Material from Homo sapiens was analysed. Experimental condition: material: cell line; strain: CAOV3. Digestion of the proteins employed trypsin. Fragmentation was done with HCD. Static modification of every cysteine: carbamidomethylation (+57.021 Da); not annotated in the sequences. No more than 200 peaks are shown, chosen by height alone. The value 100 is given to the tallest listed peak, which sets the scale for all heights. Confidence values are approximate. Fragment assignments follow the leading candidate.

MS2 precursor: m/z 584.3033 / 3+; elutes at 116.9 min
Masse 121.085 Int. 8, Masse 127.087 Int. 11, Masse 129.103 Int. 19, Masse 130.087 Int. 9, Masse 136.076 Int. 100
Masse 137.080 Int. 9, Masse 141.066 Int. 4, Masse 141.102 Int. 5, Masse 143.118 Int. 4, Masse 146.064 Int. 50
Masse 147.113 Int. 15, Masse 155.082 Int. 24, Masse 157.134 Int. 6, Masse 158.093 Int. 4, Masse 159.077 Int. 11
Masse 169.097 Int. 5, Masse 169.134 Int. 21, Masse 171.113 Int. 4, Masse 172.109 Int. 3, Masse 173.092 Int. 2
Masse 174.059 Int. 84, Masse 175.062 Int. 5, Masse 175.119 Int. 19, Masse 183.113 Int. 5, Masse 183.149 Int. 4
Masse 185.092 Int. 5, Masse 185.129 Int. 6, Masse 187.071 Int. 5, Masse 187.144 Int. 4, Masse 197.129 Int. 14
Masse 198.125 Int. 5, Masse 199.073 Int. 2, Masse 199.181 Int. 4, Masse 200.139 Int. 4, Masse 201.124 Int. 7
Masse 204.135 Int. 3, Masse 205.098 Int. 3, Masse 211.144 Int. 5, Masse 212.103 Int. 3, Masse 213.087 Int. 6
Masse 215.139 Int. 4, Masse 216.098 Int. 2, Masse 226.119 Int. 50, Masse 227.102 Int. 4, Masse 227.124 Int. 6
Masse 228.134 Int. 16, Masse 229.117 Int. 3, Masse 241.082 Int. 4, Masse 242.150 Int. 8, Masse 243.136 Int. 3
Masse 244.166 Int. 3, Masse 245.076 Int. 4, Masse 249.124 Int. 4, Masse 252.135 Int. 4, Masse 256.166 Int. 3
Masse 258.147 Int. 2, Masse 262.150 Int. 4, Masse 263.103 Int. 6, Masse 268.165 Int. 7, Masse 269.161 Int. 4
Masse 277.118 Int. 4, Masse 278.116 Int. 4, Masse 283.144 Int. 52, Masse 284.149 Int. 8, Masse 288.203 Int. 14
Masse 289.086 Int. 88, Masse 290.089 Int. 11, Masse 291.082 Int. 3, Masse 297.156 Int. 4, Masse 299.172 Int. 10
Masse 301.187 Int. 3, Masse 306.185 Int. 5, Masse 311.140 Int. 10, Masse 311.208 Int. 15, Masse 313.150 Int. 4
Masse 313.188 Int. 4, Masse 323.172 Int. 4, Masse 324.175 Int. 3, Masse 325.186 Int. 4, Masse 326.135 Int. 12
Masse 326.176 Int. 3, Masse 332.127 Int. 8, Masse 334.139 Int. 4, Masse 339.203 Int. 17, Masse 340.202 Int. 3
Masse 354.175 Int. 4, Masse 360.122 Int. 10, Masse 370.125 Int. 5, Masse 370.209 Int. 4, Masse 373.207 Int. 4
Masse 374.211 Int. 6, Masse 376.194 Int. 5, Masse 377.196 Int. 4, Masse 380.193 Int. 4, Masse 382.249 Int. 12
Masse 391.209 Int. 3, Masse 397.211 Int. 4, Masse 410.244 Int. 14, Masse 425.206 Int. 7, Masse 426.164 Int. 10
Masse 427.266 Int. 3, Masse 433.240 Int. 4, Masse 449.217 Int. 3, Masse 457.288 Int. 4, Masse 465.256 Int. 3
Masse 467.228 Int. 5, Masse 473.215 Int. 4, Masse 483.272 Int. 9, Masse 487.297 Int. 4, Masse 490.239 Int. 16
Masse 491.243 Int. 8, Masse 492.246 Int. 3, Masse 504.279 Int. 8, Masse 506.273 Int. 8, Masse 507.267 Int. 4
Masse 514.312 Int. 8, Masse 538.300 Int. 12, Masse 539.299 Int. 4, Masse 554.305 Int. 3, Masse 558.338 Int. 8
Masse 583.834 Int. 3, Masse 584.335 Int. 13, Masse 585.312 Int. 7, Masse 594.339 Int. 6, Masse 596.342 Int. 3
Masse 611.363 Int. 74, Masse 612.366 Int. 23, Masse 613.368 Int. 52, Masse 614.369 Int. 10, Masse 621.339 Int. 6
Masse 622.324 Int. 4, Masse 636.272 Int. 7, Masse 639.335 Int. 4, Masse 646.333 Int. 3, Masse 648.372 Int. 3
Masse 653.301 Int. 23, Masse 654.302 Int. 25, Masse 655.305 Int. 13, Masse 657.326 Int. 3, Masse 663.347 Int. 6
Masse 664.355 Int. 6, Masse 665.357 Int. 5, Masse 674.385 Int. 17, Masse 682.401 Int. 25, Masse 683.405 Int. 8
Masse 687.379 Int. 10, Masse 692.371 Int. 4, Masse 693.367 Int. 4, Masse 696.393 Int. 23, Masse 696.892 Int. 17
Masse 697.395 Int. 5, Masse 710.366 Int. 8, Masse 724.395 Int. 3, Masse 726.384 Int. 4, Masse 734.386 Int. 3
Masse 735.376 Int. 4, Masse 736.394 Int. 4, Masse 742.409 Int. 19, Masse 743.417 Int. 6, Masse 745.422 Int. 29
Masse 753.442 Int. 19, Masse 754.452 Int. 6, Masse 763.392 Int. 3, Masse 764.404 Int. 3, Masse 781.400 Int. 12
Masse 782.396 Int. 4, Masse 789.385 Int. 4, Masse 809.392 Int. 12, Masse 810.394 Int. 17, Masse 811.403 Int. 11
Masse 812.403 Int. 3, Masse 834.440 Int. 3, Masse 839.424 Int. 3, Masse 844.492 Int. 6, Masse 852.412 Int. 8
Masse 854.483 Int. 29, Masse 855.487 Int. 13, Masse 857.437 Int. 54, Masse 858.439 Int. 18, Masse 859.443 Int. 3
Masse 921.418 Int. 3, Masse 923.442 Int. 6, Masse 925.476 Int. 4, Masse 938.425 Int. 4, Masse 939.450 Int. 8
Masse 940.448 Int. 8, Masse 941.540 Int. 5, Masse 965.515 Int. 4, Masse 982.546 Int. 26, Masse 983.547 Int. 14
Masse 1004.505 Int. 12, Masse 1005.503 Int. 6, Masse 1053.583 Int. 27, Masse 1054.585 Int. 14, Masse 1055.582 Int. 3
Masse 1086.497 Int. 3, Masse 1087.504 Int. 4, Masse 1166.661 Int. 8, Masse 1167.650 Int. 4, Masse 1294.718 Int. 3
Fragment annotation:
y1-H2O+: 129.103
y1-NH3+: 130.087
a1+: 146.064
y1+: 147.113
y3-NH3++: 172.109
b1+: 174.059
b1+ isotope: 175.062
internal GPG: 212.103
internal APG: 226.119
internal APG isotope: 227.124
internal GAL: 242.150
internal ALA: 256.166
b2+: 289.086
b2+ isotope: 290.089
internal APGA: 297.156
y6++: 306.185
internal LAQ: 313.188
internal APGP: 323.172
a3+: 332.127
internal PGAL: 339.203
b3+: 360.122
internal PGALA: 410.244
y4+: 457.288
internal PGPGR: 465.256
y5+: 514.312
internal PGALAQ: 538.300
internal PGALAQ isotope: 539.299
y6-NH3+: 594.339
y6+: 611.363
y6+ isotope: 612.366
y7+: 682.401
y7+ isotope: 683.405
y15-H2O++: 687.379
y15++: 696.393
y15++ isotope: 696.892
y15++ 2nd isotope: 697.395
y8+: 753.442
y8+ isotope: 754.452
y9+: 854.483
y9+ isotope: 855.487
y10-NH3+: 965.515
y10+: 982.546
y10+ isotope: 983.547
y11+: 1053.583
y11+ isotope: 1054.585
y11+ 2nd isotope: 1055.582
y12+: 1166.661
y14+: 1294.718
Peptide: [+42.0106]-MDAPGALAQTAAPGPGRK
Match confidence: confident
Elemental formula: C74H123N23O24S
Calculated mass: 1749.8832 Da
Precursor mass error: +2.8 ppm
Share of listed intensity explained: 39%
Protein match: Rho-related GTP-binding protein RhoF (RHOF, Q9HBH0)
Taxon: Homo sapiens
Observed mass: 1749.888 Da
Probably mixed in: GPPQSPVFEGVYNNSR (3+, m/z 583.29): b2+ 155.082, y1+ 175.119, b3+ 252.135, y2+ 262.150, y3+ 376.194, b4+ 380.193, b5+ 467.228, y4+ 490.239, y5+ 653.301, b7+ 663.347, y7+ 809.392